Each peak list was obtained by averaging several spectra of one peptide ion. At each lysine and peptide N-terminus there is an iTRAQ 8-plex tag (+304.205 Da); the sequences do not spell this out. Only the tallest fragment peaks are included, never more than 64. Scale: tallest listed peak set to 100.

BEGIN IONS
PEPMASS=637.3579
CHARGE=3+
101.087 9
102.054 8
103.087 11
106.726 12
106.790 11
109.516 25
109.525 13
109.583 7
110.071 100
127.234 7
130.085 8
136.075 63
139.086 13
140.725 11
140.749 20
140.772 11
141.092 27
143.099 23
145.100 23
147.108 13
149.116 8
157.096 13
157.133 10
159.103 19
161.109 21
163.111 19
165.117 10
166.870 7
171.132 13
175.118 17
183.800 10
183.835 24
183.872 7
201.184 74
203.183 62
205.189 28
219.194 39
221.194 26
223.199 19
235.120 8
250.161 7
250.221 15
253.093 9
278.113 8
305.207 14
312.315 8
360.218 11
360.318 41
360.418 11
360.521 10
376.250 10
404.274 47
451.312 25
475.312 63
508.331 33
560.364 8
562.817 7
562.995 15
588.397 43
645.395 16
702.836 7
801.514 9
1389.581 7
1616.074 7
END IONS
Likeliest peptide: VALVNYGEDHGK, 99%
Calculated monoisotopic mass: 1909.0519 Da
Bonds covered: 7 of 11
From protein: Large ribosomal subunit protein eL14y (RPL14B, Q9T043)
Taxon: Arabidopsis thaliana
Peaks accounted for: [(110.071, "imm. H"), (475.312, "b2"), (136.075, "imm. Y"), (404.274, "b1"), (588.397, "b3"), (508.331, "y2"), (451.312, "y1"), (645.395, "y3"), (305.207, "whole tag"), (801.514, "b5"), (102.054, "imm. E")]

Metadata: This sample is of Arabidopsis thaliana origin. Fragmentation = HCD.